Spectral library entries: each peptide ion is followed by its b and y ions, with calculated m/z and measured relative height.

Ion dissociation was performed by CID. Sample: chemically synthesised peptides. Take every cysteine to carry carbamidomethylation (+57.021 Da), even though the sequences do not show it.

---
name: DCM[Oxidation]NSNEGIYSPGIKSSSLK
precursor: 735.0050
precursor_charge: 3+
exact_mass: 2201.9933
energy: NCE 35
m_z: [276.065,410.250,423.100,458.777,502.293,521.293,537.143,583.824,624.175,640.366,649.388,668.877,762.472,790.420,819.493,833.936,867.261,890.957,916.546,924.282,964.475,1003.578,1028.951,1037.366,1166.642,1200.430,1287.462]
RelativeIntensity: [13.0,1.0,5.0,26.0,33.0,3.0,5.0,23.0,5.0,6.0,5.0,24.0,1.0,31.0,2.0,43.0,4.0,76.0,12.0,2.0,100.0,8.0,1.0,4.0,6.0,2.0,1.0]
assignment: ["b2+","y8++","b3+","y9++","y10++","y5+","b4+","y11++","b5+","y12++","y6+","y13++","y7+","y15++","y8+","y16++","b7+","y17++","y9+","b8+","y18++","y10+","b19++","b9+","y11+","b10+","b11+"]

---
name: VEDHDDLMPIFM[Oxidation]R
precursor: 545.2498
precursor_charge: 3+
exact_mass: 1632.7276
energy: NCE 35
m_z: [340.183,405.704,412.675,462.246,469.223,478.195,519.759,526.721,582.307,583.263,656.798,679.360,703.316,824.342,955.383]
RelativeIntensity: [100.0,6.0,2.0,1.0,16.0,38.0,1.0,5.0,4.0,5.0,5.0,53.0,1.0,10.0,40.0]
assignment: ["y5++","y6++","b7++","y7++","y3+","b8++","y8++","b9++","y4+","b10++","b11++","y5+","y11++","b7+","b8+"]

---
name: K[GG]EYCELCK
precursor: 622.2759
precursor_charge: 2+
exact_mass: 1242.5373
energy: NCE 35
m_z: [307.143,355.154,372.188,420.228,535.251,549.270,695.282,709.301,824.324,872.364,937.408,1001.407,1097.439]
RelativeIntensity: [19.0,3.0,18.0,16.0,18.0,12.0,5.0,28.0,10.0,100.0,17.0,13.0,14.0]
assignment: ["y2+","y5++","b2+","y3+","b3+","y4+","b4+","y5+","b5+","y6+","b6+","y7+","b7+"]